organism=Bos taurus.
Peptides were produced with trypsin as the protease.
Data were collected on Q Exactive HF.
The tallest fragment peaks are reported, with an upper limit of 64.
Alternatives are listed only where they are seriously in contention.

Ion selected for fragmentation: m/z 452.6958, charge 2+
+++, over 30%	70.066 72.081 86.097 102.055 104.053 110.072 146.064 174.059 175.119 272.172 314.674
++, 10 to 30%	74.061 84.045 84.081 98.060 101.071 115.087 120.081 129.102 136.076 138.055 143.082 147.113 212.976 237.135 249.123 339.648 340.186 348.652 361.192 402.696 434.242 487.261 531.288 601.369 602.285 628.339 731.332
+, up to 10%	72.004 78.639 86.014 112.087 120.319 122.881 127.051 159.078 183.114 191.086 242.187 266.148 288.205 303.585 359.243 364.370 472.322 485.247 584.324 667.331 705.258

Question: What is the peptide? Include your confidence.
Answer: (ac)-MEDNTPR
Posterior probability: 99%
Could also be: nothing close

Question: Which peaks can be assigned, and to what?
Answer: y1 +R at 175.119, y2 +P at 272.172, y4 +NT at 487.261, y5 +D at 602.285, y6 +E at 731.332, b1 +(ac)-M at 174.059, a1 at 146.064, imm(P) at 70.066, imm(T) at 74.061, imm(E-18) at 84.045, imm(E) at 102.055, imm(M) at 104.053, imm(R-17) at 112.087

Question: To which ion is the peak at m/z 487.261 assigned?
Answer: For m/z 487.261, the assignment is y4: the last 4 residues (NTPR), charge 1+.